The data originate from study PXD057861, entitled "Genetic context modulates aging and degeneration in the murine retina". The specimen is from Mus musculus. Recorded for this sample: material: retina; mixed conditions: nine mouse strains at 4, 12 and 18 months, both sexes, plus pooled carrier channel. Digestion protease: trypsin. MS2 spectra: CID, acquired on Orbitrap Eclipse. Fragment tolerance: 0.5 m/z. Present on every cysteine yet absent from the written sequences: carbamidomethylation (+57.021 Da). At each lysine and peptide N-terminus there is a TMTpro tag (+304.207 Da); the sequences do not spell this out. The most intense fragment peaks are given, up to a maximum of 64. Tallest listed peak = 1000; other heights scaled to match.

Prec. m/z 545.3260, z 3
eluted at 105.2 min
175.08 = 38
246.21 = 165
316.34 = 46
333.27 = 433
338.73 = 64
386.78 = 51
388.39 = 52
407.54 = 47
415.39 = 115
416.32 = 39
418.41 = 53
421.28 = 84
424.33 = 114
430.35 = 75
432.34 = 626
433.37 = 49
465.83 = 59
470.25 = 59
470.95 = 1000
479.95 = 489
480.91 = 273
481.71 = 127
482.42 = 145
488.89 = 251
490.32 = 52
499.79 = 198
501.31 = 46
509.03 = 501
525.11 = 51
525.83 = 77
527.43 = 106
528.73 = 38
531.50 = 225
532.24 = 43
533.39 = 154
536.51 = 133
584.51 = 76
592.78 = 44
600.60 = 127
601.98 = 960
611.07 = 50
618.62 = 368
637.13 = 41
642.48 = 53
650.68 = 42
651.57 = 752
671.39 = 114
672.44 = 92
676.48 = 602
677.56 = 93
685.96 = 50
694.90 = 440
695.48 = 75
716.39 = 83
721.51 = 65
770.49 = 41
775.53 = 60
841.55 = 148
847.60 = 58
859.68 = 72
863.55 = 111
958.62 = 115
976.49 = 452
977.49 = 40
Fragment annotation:
- 246.21: y2 +AR
- 333.27: y3 +S
- 432.34: y4 +V
- 676.48: y6 +ML
- 338.73: y6^2
- 775.53: y7 +V
- 388.39: y7^2
- 509.03: y10^2 +PGS
- 418.41: b1 +L
- 531.50: b2 +L
- 618.62: b3 +S
- 859.68: b6 +PGS
- 430.35: b6^2
- 958.62: b7 +V
- 479.95: b7^2
- 601.98: b9^2 +ML
- 651.57: b10^2 +V
- 694.90: b11^2 +S
- 415.39: y4-NH3
- 527.43: y5-H2O
- 841.55: b6-H2O
- 421.28: b6-H2O^2
- 470.95: b7-H2O^2
- 536.51: b8-H2O^2
- 642.48: b10-H2O^2
- 685.96: b11-H2O^2
- 721.51: b12-H2O^2
- 416.32: y4-NH3 iso1
- 433.37: y4 iso1
- 677.56: y6 iso1
Candidate: LLSPGSVMLVSAR (99%)
Molecular formula: C66[13C]7H129N17[15N]2O20S | Calculated monoisotopic mass: 1632.9558 Da | Precursor error: +0.3 ppm | Protein: Sepiapterin reductase (Spr, Q64105) | Location: 31-43 | Precursor neutral mass: 1632.956 Da | Order taken from the database: P4-S6, M8-L9, A12-R13